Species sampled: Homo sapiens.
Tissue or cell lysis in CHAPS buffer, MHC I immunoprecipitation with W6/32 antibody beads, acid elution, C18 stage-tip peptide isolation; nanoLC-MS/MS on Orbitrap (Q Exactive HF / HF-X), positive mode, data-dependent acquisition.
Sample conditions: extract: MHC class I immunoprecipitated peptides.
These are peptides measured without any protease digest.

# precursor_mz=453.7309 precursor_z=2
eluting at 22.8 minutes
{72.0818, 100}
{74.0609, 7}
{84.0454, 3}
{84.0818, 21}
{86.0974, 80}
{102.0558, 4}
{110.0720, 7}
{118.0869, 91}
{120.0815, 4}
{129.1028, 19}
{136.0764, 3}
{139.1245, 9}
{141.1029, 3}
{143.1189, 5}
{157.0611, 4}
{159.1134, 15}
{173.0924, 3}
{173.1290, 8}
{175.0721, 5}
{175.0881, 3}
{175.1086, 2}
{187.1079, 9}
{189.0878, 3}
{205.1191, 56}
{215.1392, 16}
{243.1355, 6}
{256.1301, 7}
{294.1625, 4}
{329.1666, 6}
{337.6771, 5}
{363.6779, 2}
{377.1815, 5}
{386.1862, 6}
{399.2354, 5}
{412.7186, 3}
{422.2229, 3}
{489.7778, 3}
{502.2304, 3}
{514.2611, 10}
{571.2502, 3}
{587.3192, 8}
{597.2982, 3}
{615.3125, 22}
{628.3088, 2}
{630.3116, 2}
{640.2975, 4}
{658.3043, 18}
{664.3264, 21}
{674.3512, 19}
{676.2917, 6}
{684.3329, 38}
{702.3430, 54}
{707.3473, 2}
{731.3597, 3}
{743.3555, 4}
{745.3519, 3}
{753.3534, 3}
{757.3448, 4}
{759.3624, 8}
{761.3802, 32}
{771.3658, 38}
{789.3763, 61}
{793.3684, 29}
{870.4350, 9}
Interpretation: IERDTSSV, probability 99%
Precursor error: +2.0 ppm; Backbone bonds with an ion: 7 of 7; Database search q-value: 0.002; Observed mass: 905.447 Da; Residues the ladder does not order: none
Assignments:
imm(V)	72.0818
imm(T)	74.0609
imm(E-H2O)	84.0454
imm(L/I)	86.0974
imm(E)	102.0558
y1	118.0869
int. SS-H2O	157.0611
int. SS	175.0721
y2-H2O	187.1079
int. TS	189.0878
y2	205.1191
a2	215.1392
b2	243.1355
b7-H2O^2	386.1862
b3	399.2354
int. ERDT	502.2304
b4	514.2611
a5	587.3192
b5-H2O	597.2982
b5	615.3125
y6	664.3264
a6	674.3512
b6-H2O	684.3329
b6	702.3430
a7	761.3802
b7-H2O	771.3658
b7	789.3763
y7	793.3684